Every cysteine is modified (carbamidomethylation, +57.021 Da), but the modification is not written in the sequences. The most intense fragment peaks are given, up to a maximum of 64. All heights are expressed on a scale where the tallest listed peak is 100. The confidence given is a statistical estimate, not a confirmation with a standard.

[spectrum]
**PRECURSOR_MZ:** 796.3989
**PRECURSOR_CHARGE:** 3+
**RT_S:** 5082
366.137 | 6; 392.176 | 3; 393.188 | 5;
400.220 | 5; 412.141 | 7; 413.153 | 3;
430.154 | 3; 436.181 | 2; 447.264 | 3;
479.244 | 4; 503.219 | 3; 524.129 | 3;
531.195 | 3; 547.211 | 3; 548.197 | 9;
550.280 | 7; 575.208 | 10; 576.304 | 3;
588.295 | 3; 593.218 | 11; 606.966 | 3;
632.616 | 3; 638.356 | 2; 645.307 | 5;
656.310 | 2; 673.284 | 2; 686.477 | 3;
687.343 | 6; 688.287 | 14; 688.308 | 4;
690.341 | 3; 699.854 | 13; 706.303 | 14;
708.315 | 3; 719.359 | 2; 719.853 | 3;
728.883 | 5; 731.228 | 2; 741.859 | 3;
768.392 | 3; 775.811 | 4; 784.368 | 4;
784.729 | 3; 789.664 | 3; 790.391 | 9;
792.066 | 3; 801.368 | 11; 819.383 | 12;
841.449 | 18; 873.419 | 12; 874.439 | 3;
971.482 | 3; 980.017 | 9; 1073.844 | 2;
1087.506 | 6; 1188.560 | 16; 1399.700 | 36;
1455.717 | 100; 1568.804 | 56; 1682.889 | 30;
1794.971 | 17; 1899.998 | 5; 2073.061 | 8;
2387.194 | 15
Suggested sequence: EGQDYLIIGPITDVWHAGSTSK (99%)
PTMs: none | Calculated monoisotopic mass: 2386.1805 Da | Precursor error: -2.4 ppm | Share of listed intensity explained: 66% | Neutral mass: 2386.175 Da | Residues whose order the peaks leave open: E1-Q3, P10-I11, D13-V14, G18-K22
Peak annotations:
- b4-H2O+, 412.141
- b4+, 430.154
- y5+, 479.244
- y6+, 550.280
- b5-H2O+, 575.208
- b5+, 593.218
- y7+, 687.343
- b6-H2O+, 688.287
- y13++, 699.854
- b6+, 706.303
- y14-H2O++, 719.359
- y14-NH3++, 719.853
- precursor-H2O+++, 790.391
- b7-H2O+, 801.368
- b7+, 819.383
- y16++, 841.449
- y8+, 873.419
- b9-H2O+, 971.482
- y10+, 1087.506
- y11+, 1188.560
- y14+, 1455.717
- y15+, 1568.804
- y17+, 1794.971
- y19+, 2073.061
- precursor+, 2387.194

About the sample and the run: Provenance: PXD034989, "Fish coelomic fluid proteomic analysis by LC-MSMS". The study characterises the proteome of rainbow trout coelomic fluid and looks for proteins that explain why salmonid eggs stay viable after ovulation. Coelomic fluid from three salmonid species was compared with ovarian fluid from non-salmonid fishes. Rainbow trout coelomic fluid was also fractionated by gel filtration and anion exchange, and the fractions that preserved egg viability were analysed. Cleaved with trypsin. Instrument = timsTOF Pro.